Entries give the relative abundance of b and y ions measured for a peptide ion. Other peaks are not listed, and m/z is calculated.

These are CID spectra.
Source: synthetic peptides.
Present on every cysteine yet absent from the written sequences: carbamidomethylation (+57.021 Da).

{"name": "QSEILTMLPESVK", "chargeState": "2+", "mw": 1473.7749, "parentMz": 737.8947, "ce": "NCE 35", "masses": [559.309,672.356,672.393,803.397,803.433,904.481,916.481,1017.565,630.349,458.225,509.286,462.256,333.213,1130.649,402.220,345.140,565.828,1328.677,571.309,1346.724,336.700], "heights": [100,78,78,38,38,32,26,18,11,8,7,7,7,7,6,5,5,5,4,4,1], "label": ["y5","b6","y6","b7","y7","y8","b8","y9","y11²⁺","b4","y9²⁺","y4","y3","y10","y7²⁺","b3","y10²⁺","b12","b5","y12","y6²⁺"]}

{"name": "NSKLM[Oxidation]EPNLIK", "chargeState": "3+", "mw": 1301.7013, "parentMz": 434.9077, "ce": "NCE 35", "masses": [584.377,594.836,551.320,487.324,713.419,147.113,202.082,260.197,373.281,357.213,522.263,578.805,130.602,719.339,244.166,860.455,443.261,465.721,973.539,187.144,1043.519,930.435,816.392,222.134,430.731], "heights": [100,86,68,52,25,14,11,10,9,8,8,7,5,5,3,3,2,2,1,1,1,1,1,1,1], "label": ["y5","y10²⁺","y9²⁺","y4","y6","y1","b2","y2","y3","y6²⁺","b9²⁺","b10²⁺","y2²⁺","b6","y4²⁺","y7","b4","b8²⁺","y8","y3²⁺","b9","b8","b7","b4²⁺","y7²⁺"]}

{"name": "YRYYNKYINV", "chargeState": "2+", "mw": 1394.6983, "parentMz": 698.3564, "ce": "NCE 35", "masses": [582.795,888.436,1164.584,1051.500,526.253,760.341,646.298,639.817,232.129,320.172,444.722,508.277,636.372,345.213,1076.541,483.235,750.414,457.243,913.478,616.825,1278.627,1232.642], "heights": [100,65,58,40,35,33,20,20,15,14,10,10,9,7,6,6,5,3,2,1,1,1], "label": ["b8²⁺","b6","b8","b7","b7²⁺","b5","b4","b9²⁺","y2","b2","b6²⁺","y4","y5","y3","y8","b3","y6","y7²⁺","y7","y9²⁺","b9","y9"]}

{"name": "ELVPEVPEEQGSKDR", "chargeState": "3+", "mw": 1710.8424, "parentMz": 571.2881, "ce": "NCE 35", "masses": [685.831,523.249,342.202,243.134,637.305,562.294,345.680,410.201,690.353,474.723,1045.491,175.119,290.146,667.366,418.241,1273.602,948.438,711.859,505.273,893.461,439.255], "heights": [100,14,4,4,2,1,1,1,1,1,1,1,1,1,1,1,1,1,1,1,1], "label": ["y12²⁺","y9²⁺","b3","b2","y11²⁺","y5","y6²⁺","y7²⁺","y6","y8²⁺","y9","y1","y2","b6","y3","y11","y8","b13²⁺","y4","b8","b4"]}

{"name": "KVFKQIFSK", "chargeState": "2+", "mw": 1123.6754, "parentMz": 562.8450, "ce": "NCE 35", "masses": [897.519,498.797,996.588,891.545,750.451,978.577,622.356,381.213,449.263,234.145,494.297,503.334,744.477,375.239,228.171,489.792,375.729,631.393,446.276,316.200,252.171], "heights": [100,60,55,29,27,23,22,19,16,16,13,13,13,7,6,4,3,3,2,1,1], "label": ["y7","y8²⁺","y8","b7","y6","b8","y5","y3","y7²⁺","y2","y4","b4","b6","b3","b2","b8²⁺","y6²⁺","b5","b7²⁺","b5²⁺","b4²⁺"]}

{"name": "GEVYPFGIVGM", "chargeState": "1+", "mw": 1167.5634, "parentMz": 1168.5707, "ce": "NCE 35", "masses": [962.498,720.375,863.430,883.438,1019.520,750.346,693.324,982.507,546.256,623.322,476.254,419.232], "heights": [100,79,74,34,33,9,8,5,1,1,1,1], "label": ["b9","y7","b8","y8","b10","b7","b6","y9","b5","y6","y5","y4"]}

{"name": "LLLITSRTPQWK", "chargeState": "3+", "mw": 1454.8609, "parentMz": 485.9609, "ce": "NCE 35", "masses": [615.354,227.175,558.812,502.270,671.896,340.259,451.746,449.790,453.344,399.266,659.351,554.391,408.230,641.423,279.655,333.192,655.385,898.572,797.524,1003.532,461.251,330.179,562.345,147.113,498.316,167.100,231.129,815.452,902.484,1116.616], "heights": [100,30,28,25,21,7,5,3,3,2,1,1,1,1,1,1,1,1,1,1,1,1,1,1,1,1,1,1,1,1], "label": ["y10²⁺","b2","y9²⁺","y8²⁺","y11²⁺","b3","y7²⁺","b8²⁺","b4","b7²⁺","y5","b5","y6²⁺","b6","y4²⁺","y2","b11²⁺","b8","b7","y8","y3","y5²⁺","b10²⁺","y1","b9²⁺","y2²⁺","y3²⁺","y6","y7","y9"]}

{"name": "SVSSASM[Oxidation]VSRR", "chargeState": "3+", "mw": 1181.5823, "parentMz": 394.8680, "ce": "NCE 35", "masses": [498.748,187.108,455.232,411.716,376.198,361.172,332.682,274.140,418.252,548.282,175.119,504.743,432.209,331.220,259.164,519.241,209.630,166.114,666.276,751.388,517.320,852.377], "heights": [100,9,4,2,2,1,1,1,1,1,1,1,1,1,1,1,1,1,1,1,1,1], "label": ["y9²⁺","b2","y8²⁺","y7²⁺","y6²⁺","b4","y5²⁺","b3","y3","y10²⁺","y1","b10²⁺","b5","y2","y4²⁺","b6","y3²⁺","y2²⁺","b7","y6","y4","b9"]}

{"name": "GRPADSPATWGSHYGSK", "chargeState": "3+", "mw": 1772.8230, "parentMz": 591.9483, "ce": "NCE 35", "masses": [735.342,511.738,752.369,497.247,853.416,921.421,427.212,639.299,780.857,678.321,584.279,454.230,461.214,742.339,660.808,376.688,1022.469,520.251,814.366,341.169,368.175,548.762,291.166,770.850,1093.506,1039.496,214.130,339.664,296.148,292.643,382.220,1096.517,234.145,1183.549,547.257,696.813,732.331,681.331,1190.559,311.183,591.289,592.278,1277.591,1392.618,249.127,858.908,1320.608], "heights": [100,48,41,39,39,38,28,26,24,23,22,20,20,16,16,15,15,14,14,12,9,8,8,7,4,4,4,3,3,2,2,2,1,1,1,1,1,1,1,1,1,1,1,1,1,1,1], "label": ["y7","y9²⁺","b8","b5","b9","y8","b9²⁺","y12²⁺","y15²⁺","y6","b6","y4","y8²⁺","b14²⁺","b13²⁺","b8²⁺","y9","b10²⁺","b16²⁺","b7²⁺","y7²⁺","b11²⁺","y3","b15²⁺","y10","b10","b2","y6²⁺","y5²⁺","b6²⁺","b4","b11","y2","b12","y10²⁺","y13²⁺","y14²⁺","b7","y11","b3","y5","b12²⁺","y12","y13","b5²⁺","y16²⁺","b13"]}

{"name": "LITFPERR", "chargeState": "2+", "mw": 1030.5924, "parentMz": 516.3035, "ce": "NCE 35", "masses": [331.220,403.219,701.387,557.315,175.119,227.175,805.432,857.488,475.292,328.223,352.696,279.161,459.761,429.248,704.384,460.263,572.344,918.516], "heights": [100,41,38,33,32,27,23,22,18,16,14,10,9,9,8,7,2,1], "label": ["y2","y6²⁺","b6","y4","y1","b2","y6","b7","b4","b3","y5²⁺","y4²⁺","y7²⁺","b7²⁺","y5","y3","b5","y7"]}

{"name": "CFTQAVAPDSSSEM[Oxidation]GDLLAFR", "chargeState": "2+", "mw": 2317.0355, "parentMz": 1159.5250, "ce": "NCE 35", "masses": [1540.695,1611.732,778.355,1710.800,707.318,1328.615,608.250,1781.837,619.393,938.476,1241.583,1443.642,1067.519,791.441,1005.975,1925.826,955.452,506.309,393.224,1996.863,1812.741,1077.467,1380.574,1527.609,537.213,990.435,1699.657,734.420,770.851,1251.531,409.154,875.408,891.422,1079.510,855.904,1909.896,722.325,577.779,621.295,1584.630,664.811,322.187], "heights": [100,58,14,11,7,7,5,4,4,4,4,4,3,3,3,3,3,3,3,2,2,2,2,2,2,1,1,1,1,1,1,1,1,1,1,1,1,1,1,1,1,1], "label": ["y14","y15","b7","y16","b6","y12","b5","y17","y5","y8","y11","y13","y9","y7","y19²⁺","b18","y18²⁺","y4","y3","b19","b17","b10","b13","b14","b4","b9","b16","y6","y14²⁺","b12","b3","b8","y17²⁺","y20²⁺","y16²⁺","y18","y13²⁺","y10²⁺","y11²⁺","b15","y12²⁺","y2"]}

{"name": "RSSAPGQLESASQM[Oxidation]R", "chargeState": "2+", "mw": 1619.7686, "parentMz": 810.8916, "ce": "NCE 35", "masses": [732.841,926.469,695.314,723.836,402.210,1084.538,684.342,797.426,1013.501,1299.629,1446.664,1464.675,1219.574,1171.570,331.172,608.282,610.290,556.284,1290.611,689.325,1377.643,537.245,937.441,824.357,244.140,399.217,586.289,650.318,645.809,1065.499,1122.521,322.154,542.773,499.262,507.254,463.738,450.213,469.224,561.764], "heights": [100,96,41,24,22,20,17,14,14,13,12,10,10,9,5,5,5,5,4,4,4,3,3,2,2,2,2,2,2,2,2,2,2,2,2,2,1,1,1], "label": ["y14²⁺","b9","y6","b14²⁺","b4","b11","b7","b8","b10","b13","b14","y14","y11","b12","b3","y5","y11²⁺","b6","y12","y13²⁺","y13","y4","y8","y7","b2","b8²⁺","b12²⁺","b13²⁺","y12²⁺","y9","y10","y2","b11²⁺","b5","b10²⁺","b9²⁺","y3","y8²⁺","y10²⁺"]}

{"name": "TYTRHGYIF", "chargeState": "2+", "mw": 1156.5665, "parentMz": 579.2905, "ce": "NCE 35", "masses": [496.751,440.209,879.411,893.463,279.170,447.235,659.326,716.347,522.267,636.314,358.677,992.495,792.415,265.118,528.767,499.255,442.234,166.086,330.167,366.166,1056.526], "heights": [100,64,21,11,7,7,6,6,5,4,4,3,3,2,2,1,1,1,1,1,1], "label": ["b8²⁺","b7²⁺","b7","y7","y2","y7²⁺","b5","b6","b4","y5","b6²⁺","b8","y6","b2","y8²⁺","y4","y3","y1","b5²⁺","b3","y8"]}

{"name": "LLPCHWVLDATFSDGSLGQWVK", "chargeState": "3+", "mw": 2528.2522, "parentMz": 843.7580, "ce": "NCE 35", "masses": [1192.081,617.341,1049.507,1142.546,828.398,985.477,730.425,956.967,874.478,1076.537,817.457,812.404,807.397,989.505,900.425,770.884,653.834,560.319,432.261,698.349,1223.605,727.368,1152.049,612.306,1134.576,755.862,1019.549,621.318,906.465,603.310,1205.614,1023.508,1540.762,484.259,453.736,510.278,538.772,1208.591,1103.523,1306.661,409.232,856.909,1453.730,1324.653,495.256,324.228,246.181,1395.690,1510.717,404.202,311.163,1712.810,309.174], "heights": [100,55,40,34,28,28,26,25,23,23,22,19,19,18,17,16,15,15,12,11,11,11,10,10,10,9,8,7,7,7,7,6,5,5,5,5,5,4,4,3,3,3,3,2,2,2,1,1,1,1,1,1,1], "label": ["b21²⁺","y5","b19²⁺","b20²⁺","b14²⁺","b18²⁺","y6","b17²⁺","y8","y10","y7","y15²⁺","b6","y9","b16²⁺","b13²⁺","b11²⁺","y4","y3","y13²⁺","y11","b12²⁺","y20²⁺","y11²⁺","b9","y14²⁺","b8","b5","b7","b10²⁺","b10","y18²⁺","b13","b4","b7²⁺","b8²⁺","y10²⁺","y21²⁺","y19²⁺","b11","y7²⁺","b15²⁺","b12","y12","y9²⁺","b3","y2","y13","y14","b6²⁺","b5²⁺","b15","y5²⁺"]}